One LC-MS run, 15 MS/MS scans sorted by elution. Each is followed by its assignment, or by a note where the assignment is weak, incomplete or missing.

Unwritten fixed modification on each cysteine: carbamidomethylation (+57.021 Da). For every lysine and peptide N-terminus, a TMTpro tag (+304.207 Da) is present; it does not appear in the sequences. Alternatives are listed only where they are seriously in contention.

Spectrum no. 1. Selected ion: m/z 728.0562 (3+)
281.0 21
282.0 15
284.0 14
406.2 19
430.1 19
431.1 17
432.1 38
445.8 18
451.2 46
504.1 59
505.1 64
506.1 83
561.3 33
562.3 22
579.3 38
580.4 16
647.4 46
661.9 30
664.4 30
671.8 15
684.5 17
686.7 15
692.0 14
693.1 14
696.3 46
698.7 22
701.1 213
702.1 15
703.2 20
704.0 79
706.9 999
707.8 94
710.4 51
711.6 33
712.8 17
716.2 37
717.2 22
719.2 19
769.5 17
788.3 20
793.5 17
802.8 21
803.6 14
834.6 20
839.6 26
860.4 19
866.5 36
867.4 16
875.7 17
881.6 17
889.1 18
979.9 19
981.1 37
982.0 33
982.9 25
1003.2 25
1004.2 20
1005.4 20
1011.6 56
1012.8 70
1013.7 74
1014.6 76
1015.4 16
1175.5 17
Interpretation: TVAASGGGGVNM(ox)GSHQK (confidence 90%)
Error: +0.5 ppm
Protein match: Gamma-adducin (ADD3, Q9UEY8)
Protein positions: 347-363
Protein's organism: Homo sapiens
Observed mass: 2181.147 Da
Fragment ions: 451.2 [y1] | 504.1 [y6(2+)] | 505.1 [b2] | 579.3 [y2] | 580.4 [y2 M+1] | 647.4 [b4] | 661.9 [b12(2+)] | 696.3 [y11(2+)] | 839.6 [y15(2+)] | 866.5 [b16(2+)]

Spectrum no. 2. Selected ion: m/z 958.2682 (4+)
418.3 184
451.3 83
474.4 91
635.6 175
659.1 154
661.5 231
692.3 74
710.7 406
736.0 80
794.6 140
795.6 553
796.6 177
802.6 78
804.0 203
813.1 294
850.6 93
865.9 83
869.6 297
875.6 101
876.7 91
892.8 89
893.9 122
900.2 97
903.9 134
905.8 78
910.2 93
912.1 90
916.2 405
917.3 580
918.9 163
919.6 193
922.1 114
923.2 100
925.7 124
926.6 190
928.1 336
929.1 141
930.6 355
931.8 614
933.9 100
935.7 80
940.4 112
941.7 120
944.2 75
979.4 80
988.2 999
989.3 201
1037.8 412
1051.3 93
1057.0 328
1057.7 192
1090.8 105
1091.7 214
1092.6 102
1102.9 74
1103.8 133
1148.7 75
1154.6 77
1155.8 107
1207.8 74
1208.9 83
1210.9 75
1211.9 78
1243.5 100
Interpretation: IPSVTSGTTSSSNTMVAPTDGNPDNKPIK as its M+1 isotope (confidence 98%)
Protein match: Protein furry homolog-like (FRYL, O94915)
Protein positions: 1473-1501
Protein's organism: Homo sapiens
Observed mass: 3829.044 Da (M+1 peak)
Fragment ions: 418.3 [b1] | 451.3 [y1] | 661.5 [y3] | 692.3 [y14(3+)] | 710.7 [y7(2+)] | 736.0 [y15(3+)] | 802.6 [b5] | 804.0 [b14-H2O(2+)] | 813.1 [b14(2+)] | 869.6 [b15-H2O(2+)] | 928.1 [b16(2+)] | 988.2 [y13(2+)] | 1037.8 [y14(2+)] | 1102.9 [y15(2+)] | 1207.8 [y5] | 1210.9 [y17(2+)]

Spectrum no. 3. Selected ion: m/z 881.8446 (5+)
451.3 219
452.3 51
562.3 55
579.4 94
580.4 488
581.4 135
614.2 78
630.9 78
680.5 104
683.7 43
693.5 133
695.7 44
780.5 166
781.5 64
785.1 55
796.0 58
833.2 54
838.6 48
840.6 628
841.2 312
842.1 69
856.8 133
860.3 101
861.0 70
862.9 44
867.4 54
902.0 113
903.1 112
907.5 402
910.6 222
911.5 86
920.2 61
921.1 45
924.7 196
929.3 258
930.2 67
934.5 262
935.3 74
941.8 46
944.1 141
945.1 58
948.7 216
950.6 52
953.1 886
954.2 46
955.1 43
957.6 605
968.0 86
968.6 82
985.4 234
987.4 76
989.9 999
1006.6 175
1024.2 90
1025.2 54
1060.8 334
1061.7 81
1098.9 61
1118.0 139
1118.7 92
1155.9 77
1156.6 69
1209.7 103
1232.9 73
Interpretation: HFPEAGIHYPDSTTGDGKPLATDYN(deam)GNCSLEK (confidence 70%) or HFPEAGIHYPDSTTGDGKPLATDYNGN(deam)CSLEK (confidence 10%)
The doubt is over which residue is modified.
Observed mass: 4404.187 Da
Fragment ions for the leading candidate: 451.3 [y1] | 452.3 [y1 M+1] | 562.3 [y2-H2O] | 580.4 [y2] | 581.4 [y2 M+1] | 693.5 [y3] | 780.5 [y4] | 781.5 [y4 M+1] | 785.1 [b11(2+)] | 840.6 [b18(3+)] | 910.6 [b20(3+)] | 934.5 [b21(3+)] | 944.1 [y14(2+)] | 968.0 [b22(3+)] | 1006.6 [b16-H2O(2+) or b23(3+)] | 1060.8 [b24(3+)] | 1209.7 [y8-NH3 or b28(3+)]

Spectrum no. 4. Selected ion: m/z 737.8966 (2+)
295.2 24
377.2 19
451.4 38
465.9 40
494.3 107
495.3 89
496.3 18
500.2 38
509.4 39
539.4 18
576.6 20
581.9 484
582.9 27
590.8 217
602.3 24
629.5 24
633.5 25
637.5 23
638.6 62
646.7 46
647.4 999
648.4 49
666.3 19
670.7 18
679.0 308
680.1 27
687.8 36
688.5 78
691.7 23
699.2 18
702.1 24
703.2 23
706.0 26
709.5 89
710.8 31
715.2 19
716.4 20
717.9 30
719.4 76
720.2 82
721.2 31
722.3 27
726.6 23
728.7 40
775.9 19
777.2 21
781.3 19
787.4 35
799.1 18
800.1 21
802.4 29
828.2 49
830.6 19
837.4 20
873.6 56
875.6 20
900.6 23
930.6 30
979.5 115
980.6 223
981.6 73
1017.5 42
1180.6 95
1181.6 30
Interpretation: GVNIGGAGSYIY (confidence 90%)
Error: -0.1 ppm
Protein match: Cysteine-rich protein 2 (CRIP2, P52943)
Protein positions: 66-77
Protein's organism: Homo sapiens
Observed mass: 1473.779 Da
Fragment ions: 295.2 [y2] | 602.3 [y5] | 688.5 [b4] | 787.4 [y8] | 802.4 [b6] | 873.6 [b7] | 900.6 [y9] | 930.6 [b8] | 1017.5 [b9] | 1180.6 [b10] | 1181.6 [b10 M+1]

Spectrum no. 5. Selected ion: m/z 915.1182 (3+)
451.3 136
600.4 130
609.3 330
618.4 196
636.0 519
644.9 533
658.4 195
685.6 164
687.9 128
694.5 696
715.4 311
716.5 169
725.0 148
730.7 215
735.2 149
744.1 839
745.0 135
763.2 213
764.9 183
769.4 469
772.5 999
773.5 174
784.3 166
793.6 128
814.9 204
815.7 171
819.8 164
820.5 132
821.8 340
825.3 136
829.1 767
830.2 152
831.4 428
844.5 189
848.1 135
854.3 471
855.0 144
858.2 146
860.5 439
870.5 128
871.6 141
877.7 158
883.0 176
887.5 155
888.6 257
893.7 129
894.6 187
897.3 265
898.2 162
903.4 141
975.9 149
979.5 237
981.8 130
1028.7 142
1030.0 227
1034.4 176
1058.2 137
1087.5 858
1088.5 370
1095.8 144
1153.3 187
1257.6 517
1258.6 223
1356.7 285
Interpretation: VEMEDAHTAVVGIPHGLEDWSF (confidence 99%)
Error: +1.6 ppm
Protein match: Protein phosphatase 1B (PPM1B, O75688)
Protein positions: 34-55
Protein's organism: Homo sapiens
Observed mass: 2742.333 Da
Fragment ions: 609.3 [b8(2+)] | 644.9 [b9(2+)] | 744.1 [b11(2+)] | 769.4 [b19(3+)] | 772.5 [b12(2+)] | 793.6 [b4] | 829.1 [b13(2+)] | 831.4 [b20(3+)] | 860.5 [b21(3+)] | 877.7 [b14(2+)] | 883.0 [y16(2+)] | 975.9 [y18(2+)] | 979.5 [b6] | 1087.5 [y9] | 1088.5 [y9 M+1] | 1095.8 [b18(2+)] | 1153.3 [b19(2+)] | 1257.6 [y11] | 1258.6 [y11 M+1] | 1356.7 [y12]

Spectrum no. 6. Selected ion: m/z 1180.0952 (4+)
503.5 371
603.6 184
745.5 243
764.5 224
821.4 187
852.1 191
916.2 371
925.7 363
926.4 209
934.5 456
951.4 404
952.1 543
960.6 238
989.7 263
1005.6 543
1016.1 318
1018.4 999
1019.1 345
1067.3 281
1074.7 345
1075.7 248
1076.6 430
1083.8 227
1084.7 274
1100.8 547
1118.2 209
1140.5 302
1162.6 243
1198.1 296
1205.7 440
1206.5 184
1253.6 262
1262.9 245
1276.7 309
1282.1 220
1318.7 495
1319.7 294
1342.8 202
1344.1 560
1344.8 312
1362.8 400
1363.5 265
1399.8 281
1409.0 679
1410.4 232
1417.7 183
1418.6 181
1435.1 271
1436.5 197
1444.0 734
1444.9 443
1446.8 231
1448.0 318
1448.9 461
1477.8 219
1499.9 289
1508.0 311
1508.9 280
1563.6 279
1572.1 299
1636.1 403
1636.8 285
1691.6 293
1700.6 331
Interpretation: EQTTGLAAELQQQQAEYEDLMGQKDDLN(deam)SQLQESLR (confidence 40%) or EQTTGLAAELQQQQAEYEDLMGQKDDLNSQLQESLR as its M+1 isotope (confidence 35%) or EQTTGLAAELQQQQAEYEDLMGQ(deam)KDDLNSQLQESLR (confidence 15%)
Protein match: GRIP1-associated protein 1 (GRIPAP1, Q4V328)
Protein positions: 361-396
Protein's organism: Homo sapiens
Observed mass: 4716.352 Da
Fragment ions for the leading candidate: 745.5 [y6] | 764.5 [b4] | 821.4 [b5] | 852.1 [b13(2+)] | 934.5 [b6] | 960.6 [y8] | 1005.6 [b7] | 1076.6 [b8] | 1198.1 [y18(2+)] | 1205.7 [b9] | 1206.5 [b9 M+1] | 1253.6 [y19-H2O(2+)] | 1262.9 [y19(2+)] | 1318.7 [b10] | 1319.7 [b10 M+1] | 1344.1 [y20(2+)] | 1399.8 [y21-H2O(2+)] | 1409.0 [y21(2+)] | 1444.0 [y22(2+)] | 1446.8 [b11] | 1508.0 [y23(2+)] | 1572.1 [y24(2+)] | 1636.1 [y25(2+)] | 1691.6 [y26-H2O(2+)] | 1700.6 [y26(2+)]

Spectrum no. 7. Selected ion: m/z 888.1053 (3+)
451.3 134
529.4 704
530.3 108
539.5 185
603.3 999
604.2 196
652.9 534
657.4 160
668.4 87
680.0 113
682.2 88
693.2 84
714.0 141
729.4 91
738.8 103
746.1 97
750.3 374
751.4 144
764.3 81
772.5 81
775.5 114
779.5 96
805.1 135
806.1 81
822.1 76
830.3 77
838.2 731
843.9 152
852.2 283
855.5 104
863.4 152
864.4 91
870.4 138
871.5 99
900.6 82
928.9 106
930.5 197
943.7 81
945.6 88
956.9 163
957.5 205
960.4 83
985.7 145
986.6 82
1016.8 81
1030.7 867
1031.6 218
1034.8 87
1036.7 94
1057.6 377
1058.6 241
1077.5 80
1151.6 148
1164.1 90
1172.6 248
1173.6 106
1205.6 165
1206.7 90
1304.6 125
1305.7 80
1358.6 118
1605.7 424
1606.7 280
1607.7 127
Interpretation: TVYFDFQVGEDPPLFPSEN(deam)R (confidence 90%)
Error: +0.6 ppm
Observed mass: 2661.294 Da
Fragment ions: 529.4 [y9(2+)] | 603.3 [y5] | 604.2 [y5 M+1] | 652.9 [b8(2+)] | 668.4 [b3] | 680.0 [y12(2+)] | 729.4 [y13(2+)] | 746.1 [b10(2+)] | 750.3 [y6] | 751.4 [y6 M+1] | 852.2 [b12(2+)] | 863.4 [y7] | 864.4 [y7 M+1] | 900.6 [b13(2+)] | 930.5 [b5] | 956.9 [b14(2+)] | 960.4 [y8] | 1030.7 [b15(2+)] | 1057.6 [y9] | 1058.6 [y9 M+1] | 1077.5 [b6] | 1172.6 [y10] | 1173.6 [y10 M+1] | 1205.6 [b7] | 1206.7 [b7 M+1] | 1304.6 [b8] | 1305.7 [b8 M+1] | 1358.6 [y12] | 1605.7 [b11] | 1606.7 [b11 M+1]

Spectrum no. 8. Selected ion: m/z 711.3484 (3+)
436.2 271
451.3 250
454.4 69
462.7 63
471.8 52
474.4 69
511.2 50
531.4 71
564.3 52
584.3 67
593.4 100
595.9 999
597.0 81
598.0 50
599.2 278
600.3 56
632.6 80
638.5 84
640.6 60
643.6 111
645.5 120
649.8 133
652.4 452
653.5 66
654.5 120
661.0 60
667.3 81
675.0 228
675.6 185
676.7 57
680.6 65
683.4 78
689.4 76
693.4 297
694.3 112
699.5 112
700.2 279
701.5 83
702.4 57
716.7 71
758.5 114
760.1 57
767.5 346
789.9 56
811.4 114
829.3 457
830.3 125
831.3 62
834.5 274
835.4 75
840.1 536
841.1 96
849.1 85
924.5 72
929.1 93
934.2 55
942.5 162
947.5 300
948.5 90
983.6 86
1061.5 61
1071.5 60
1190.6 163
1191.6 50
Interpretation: LDN(deam)WLNELETYCTR (confidence 95%)
Error: +0.8 ppm
Protein match: Ras-related protein Rab-18 (RAB18, Q9NP72)
Protein positions: 99-112
Protein's organism: Homo sapiens
Observed mass: 2131.023 Da
Fragment ions: 436.2 [y3] | 462.7 [y7-H2O(2+)] | 471.8 [y7(2+)] | 593.4 [y9(2+)] | 595.9 [b7(2+)] | 599.2 [y4] | 600.3 [y4 M+1] | 649.8 [y10(2+)] | 652.4 [b8(2+)] | 700.2 [y5] | 758.5 [b10-H2O(2+)] | 767.5 [b10(2+)] | 811.4 [y6-H2O] | 829.3 [y6] | 830.3 [y6 M+1] | 834.5 [b4] | 835.4 [b4 M+1] | 840.1 [b11-H2O(2+)] | 849.1 [b11(2+) or y13-H2O(2+)] | 929.1 [b12(2+)] | 942.5 [y7] | 947.5 [b5] | 948.5 [b5 M+1] | 1061.5 [b6] | 1071.5 [y8] | 1190.6 [b7] | 1191.6 [b7 M+1]

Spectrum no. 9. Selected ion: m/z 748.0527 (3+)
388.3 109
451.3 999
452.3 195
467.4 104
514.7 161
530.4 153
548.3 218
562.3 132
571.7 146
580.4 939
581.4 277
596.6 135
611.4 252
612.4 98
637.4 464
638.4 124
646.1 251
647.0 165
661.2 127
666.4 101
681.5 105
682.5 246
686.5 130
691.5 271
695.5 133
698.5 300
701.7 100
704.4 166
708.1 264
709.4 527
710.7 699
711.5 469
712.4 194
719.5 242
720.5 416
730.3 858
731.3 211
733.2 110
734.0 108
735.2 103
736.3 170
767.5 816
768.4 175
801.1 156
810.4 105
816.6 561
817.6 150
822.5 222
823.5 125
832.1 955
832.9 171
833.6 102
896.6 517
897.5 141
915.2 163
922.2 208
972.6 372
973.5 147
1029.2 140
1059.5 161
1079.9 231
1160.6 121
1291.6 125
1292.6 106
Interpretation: N(deam)YFSELTMELEEK (confidence 95%)
Error: -0.4 ppm
Protein match: Microtubule-actin cross-linking factor 1, isoforms 1/2/3/4/5 (MACF1, Q9UPN3)
Protein positions: 720-732
Protein's organism: Homo sapiens
Observed mass: 2241.136 Da
Fragment ions: 451.3 [y1] | 452.3 [y1 M+1] | 530.4 [b6(2+)] | 562.3 [y2-H2O] | 580.4 [y2] | 581.4 [y2 M+1] | 637.4 [b8-H2O(2+)] | 709.4 [y3] | 710.7 [b9(2+)] | 730.3 [b3] | 731.3 [b3 M+1] | 767.5 [b10(2+)] | 822.5 [y4] | 823.5 [y4 M+1] | 832.1 [b11(2+)] | 896.6 [b12(2+)] | 1059.5 [b6] | 1160.6 [b7] | 1291.6 [b8] | 1292.6 [b8 M+1]

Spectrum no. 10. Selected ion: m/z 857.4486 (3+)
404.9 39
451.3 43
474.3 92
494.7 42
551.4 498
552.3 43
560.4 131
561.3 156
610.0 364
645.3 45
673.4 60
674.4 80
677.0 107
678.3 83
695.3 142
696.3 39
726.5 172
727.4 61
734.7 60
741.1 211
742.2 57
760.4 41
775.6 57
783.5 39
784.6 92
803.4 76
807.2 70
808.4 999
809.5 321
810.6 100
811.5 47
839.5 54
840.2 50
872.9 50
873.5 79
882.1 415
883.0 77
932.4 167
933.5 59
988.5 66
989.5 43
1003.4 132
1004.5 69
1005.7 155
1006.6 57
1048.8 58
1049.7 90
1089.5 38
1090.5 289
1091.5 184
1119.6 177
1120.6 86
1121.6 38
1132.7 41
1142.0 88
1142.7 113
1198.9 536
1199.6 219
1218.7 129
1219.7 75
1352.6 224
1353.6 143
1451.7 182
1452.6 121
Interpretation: ENFIPTIVN(deam)FSAEEISDAIR (confidence 40%)
Observed mass: 2569.324 Da
Fragment ions: 474.3 [y4] | 560.4 [b7(2+)] | 561.3 [y5] | 610.0 [b8(2+)] | 674.4 [y6] | 677.0 [y12(2+)] | 678.3 [b3-NH3] | 695.3 [b3] | 696.3 [b3 M+1] | 726.5 [y13(2+)] | 741.1 [b10(2+)] | 784.6 [b11(2+)] | 803.4 [y7] | 808.4 [b4] | 809.5 [b4 M+1] | 872.9 [y16-H2O(2+)] | 882.1 [y16(2+)] | 932.4 [y8] | 933.5 [y8 M+1] | 988.5 [b6-H2O] | 1003.4 [y9] | 1004.5 [y9 M+1] | 1005.7 [b15(2+)] | 1006.6 [b6] | 1090.5 [y10] | 1091.5 [y10 M+1] | 1119.6 [b7] | 1120.6 [b7 M+1] | 1142.0 [b18(2+)] | 1198.9 [b19(2+)] | 1218.7 [b8] | 1219.7 [b8 M+1] | 1352.6 [y12] | 1353.6 [y12 M+1] | 1451.7 [y13] | 1452.6 [y13 M+1]

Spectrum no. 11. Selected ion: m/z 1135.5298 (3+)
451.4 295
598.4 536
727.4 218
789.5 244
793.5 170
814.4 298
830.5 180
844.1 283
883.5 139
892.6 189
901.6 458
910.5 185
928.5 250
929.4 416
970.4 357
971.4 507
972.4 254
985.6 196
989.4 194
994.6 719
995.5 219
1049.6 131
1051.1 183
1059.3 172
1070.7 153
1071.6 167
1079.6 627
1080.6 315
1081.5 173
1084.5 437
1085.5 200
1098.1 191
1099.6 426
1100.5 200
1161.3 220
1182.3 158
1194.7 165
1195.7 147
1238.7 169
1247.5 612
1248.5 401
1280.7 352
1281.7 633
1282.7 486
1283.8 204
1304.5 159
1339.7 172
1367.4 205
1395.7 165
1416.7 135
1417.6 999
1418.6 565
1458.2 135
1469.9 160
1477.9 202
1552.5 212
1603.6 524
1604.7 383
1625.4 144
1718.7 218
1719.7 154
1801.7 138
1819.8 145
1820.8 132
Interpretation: WDEDSFYGLWDTNDEQGLN(deam)SEFK (confidence 90%)
Error: +0.6 ppm
Protein match: YLP motif-containing protein 1 (YLPM1, P49750)
Protein positions: 1574-1596
Protein's organism: Homo sapiens
Observed mass: 3403.568 Da
Fragment ions: 451.4 [y1] | 598.4 [y2] | 727.4 [y3] | 793.5 [y11(2+)] | 814.4 [y4] | 844.1 [y12(2+)] | 892.6 [y13-H2O(2+)] | 901.6 [y13(2+)] | 910.5 [b12(2+)] | 929.4 [y5] | 985.6 [y14-H2O(2+)] | 994.6 [y14(2+)] | 1051.1 [y15(2+)] | 1070.7 [y16-H2O(2+)] | 1079.6 [y16(2+)] | 1084.5 [b6] | 1085.5 [b6 M+1] | 1099.6 [y7] | 1100.5 [y7 M+1] | 1161.3 [y17(2+)] | 1182.3 [b17(2+)] | 1238.7 [b18(2+)] | 1247.5 [b7] | 1248.5 [b7 M+1] | 1304.5 [b8] | 1339.7 [b20(2+)] | 1417.6 [b9] | 1418.6 [b9 M+1] | 1477.9 [b22(2+)] | 1603.6 [b10] | 1604.7 [b10 M+1] | 1718.7 [b11] | 1719.7 [b11 M+1] | 1801.7 [y13 or b12-H2O] | 1819.8 [b12] | 1820.8 [b12 M+1]

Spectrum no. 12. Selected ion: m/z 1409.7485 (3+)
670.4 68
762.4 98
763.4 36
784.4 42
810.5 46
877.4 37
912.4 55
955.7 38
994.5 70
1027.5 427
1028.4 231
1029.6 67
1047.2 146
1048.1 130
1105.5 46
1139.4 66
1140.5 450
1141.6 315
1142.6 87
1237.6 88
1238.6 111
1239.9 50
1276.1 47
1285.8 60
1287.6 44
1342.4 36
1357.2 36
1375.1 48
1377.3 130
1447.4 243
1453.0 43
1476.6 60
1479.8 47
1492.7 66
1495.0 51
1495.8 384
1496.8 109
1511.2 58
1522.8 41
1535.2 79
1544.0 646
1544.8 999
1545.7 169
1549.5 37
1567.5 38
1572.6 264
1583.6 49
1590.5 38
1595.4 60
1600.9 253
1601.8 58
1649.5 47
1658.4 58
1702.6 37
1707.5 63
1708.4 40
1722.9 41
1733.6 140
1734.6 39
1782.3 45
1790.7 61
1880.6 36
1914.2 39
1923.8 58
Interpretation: not identified
Observed mass: 4226.224 Da

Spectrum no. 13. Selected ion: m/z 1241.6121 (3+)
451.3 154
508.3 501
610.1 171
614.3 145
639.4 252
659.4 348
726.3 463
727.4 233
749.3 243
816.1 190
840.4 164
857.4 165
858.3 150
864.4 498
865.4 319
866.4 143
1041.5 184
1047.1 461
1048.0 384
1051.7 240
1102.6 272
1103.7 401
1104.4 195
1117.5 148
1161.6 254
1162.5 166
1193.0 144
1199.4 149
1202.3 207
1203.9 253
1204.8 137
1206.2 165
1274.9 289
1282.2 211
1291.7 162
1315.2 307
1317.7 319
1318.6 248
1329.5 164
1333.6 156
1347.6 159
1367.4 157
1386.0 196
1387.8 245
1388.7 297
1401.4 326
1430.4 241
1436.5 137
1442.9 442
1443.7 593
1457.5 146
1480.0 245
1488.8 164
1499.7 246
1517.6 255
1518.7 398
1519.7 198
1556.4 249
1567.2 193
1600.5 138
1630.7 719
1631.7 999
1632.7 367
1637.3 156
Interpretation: AMEIDPSLGVAELPDEFFEEDNMLSMGK (confidence 90%)
Error: +2.2 ppm
Protein match: ATPase GET3 (GET3, O43681)
Protein positions: 102-129
Protein's organism: Homo sapiens
Observed mass: 3721.814 Da
Fragment ions: 451.3 [y1] | 508.3 [y2] | 639.4 [y3] | 659.4 [b10(2+)] | 726.3 [y4] | 727.4 [y4 M+1] | 749.3 [b4] | 864.4 [b5 or b14(2+)] | 1047.1 [y15(2+)] | 1103.7 [y16(2+)] | 1161.6 [b8] | 1162.5 [b8 M+1] | 1199.4 [y8] | 1203.9 [y18(2+)] | 1317.7 [b10] | 1318.6 [b10 M+1] | 1388.7 [b11] | 1430.4 [y23(2+)] | 1442.9 [b23(2+)] | 1457.5 [y10] | 1499.7 [b12-H2O or b24(2+)] | 1517.6 [b12] | 1630.7 [b13]

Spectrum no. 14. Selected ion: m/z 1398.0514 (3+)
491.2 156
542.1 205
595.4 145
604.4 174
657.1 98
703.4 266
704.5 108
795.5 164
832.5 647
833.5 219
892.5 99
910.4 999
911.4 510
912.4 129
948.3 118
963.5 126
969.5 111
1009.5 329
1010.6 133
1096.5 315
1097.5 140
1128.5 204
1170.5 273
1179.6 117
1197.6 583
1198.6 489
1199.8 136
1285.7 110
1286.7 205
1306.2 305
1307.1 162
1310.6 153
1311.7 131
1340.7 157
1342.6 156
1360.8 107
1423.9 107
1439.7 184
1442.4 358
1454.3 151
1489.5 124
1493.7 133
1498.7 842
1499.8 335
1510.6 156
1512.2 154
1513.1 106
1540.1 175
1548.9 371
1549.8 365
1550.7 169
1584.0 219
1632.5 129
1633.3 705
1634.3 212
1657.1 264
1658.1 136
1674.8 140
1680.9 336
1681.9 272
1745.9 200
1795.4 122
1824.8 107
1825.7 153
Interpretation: WLVEPQIDDPNSNLEEAINEAEAITSVN(deam)SLGSK (confidence 98%)
Error: -0.8 ppm
Protein match: Endonuclease domain-containing 1 protein (ENDOD1, O94919)
Protein positions: 95-127
Protein's organism: Homo sapiens
Observed mass: 4191.132 Da
Fragment ions: 491.2 [b1] | 595.4 [y3] | 604.4 [b2] | 703.4 [b3] | 704.5 [b3 M+1] | 795.5 [y5] | 832.5 [b4] | 833.5 [b4 M+1] | 892.5 [y6-H2O] | 910.4 [y6] | 911.4 [y6 M+1] | 969.5 [y16(2+)] | 1009.5 [y7] | 1010.6 [y7 M+1] | 1096.5 [y8] | 1097.5 [y8 M+1] | 1128.5 [b17(2+)] | 1170.5 [b7] | 1179.6 [y9-H2O] | 1197.6 [y9] | 1198.6 [y9 M+1] | 1285.7 [b8] | 1306.2 [b20(2+)] | 1310.6 [y10] | 1311.7 [y10 M+1] | 1454.3 [y25(2+)] | 1493.7 [y12-NH3] | 1498.7 [b24(2+)] | 1512.2 [y26(2+)] | 1548.9 [b25(2+)] | 1632.5 [y28(2+)] | 1680.9 [y29(2+)] | 1824.8 [y15]

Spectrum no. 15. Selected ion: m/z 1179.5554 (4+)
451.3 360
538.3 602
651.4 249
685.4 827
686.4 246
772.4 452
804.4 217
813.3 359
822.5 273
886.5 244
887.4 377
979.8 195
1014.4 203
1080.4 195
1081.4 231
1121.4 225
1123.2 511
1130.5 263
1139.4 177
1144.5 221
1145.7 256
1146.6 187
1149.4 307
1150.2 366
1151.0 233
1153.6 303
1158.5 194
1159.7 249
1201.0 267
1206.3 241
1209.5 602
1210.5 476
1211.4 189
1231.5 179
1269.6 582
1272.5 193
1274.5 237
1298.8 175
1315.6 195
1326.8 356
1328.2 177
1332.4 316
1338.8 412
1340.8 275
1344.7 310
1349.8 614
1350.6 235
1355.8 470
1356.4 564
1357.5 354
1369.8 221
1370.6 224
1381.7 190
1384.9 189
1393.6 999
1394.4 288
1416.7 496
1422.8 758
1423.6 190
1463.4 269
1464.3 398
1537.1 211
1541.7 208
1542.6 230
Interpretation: AEN(deam)GQFEEFGQTFGENDVIGCFANFETEEVELSFSK (confidence 55%) or AENGQFEEFGQTFGENDVIGCFAN(deam)FETEEVELSFSK (confidence 10%) or AENGQFEEFGQTFGEN(deam)DVIGCFANFETEEVELSFSK (confidence 10%)
The doubt is over which residue is modified.
Observed mass: 4714.192 Da
Fragment ions for the leading candidate: 451.3 [y1] | 538.3 [y2] | 685.4 [y3] | 686.4 [y3 M+1] | 772.4 [y4] | 822.5 [b12(2+)] | 1014.4 [y6] | 1081.4 [b7] | 1206.3 [y18(2+)] | 1209.5 [b19(2+)] | 1370.6 [y21(2+)] | 1463.4 [y23(2+)] | 1537.1 [y24(2+)] | 1542.6 [b11]

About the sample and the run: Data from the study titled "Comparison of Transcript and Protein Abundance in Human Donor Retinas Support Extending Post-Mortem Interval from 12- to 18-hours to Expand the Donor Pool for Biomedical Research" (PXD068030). The sample is from Homo sapiens. The sample: material: retina (macular punch inferior to fovea); mixed in multiplex: post-mortem interval 12 h and 18 h, 7 donors; fraction: high pH fraction 24% acetonitrile. Enzyme: trypsin. The instrument was Orbitrap Eclipse, and the fragmentation method was CID. MS2 resolution: low (0.5 m/z tolerance).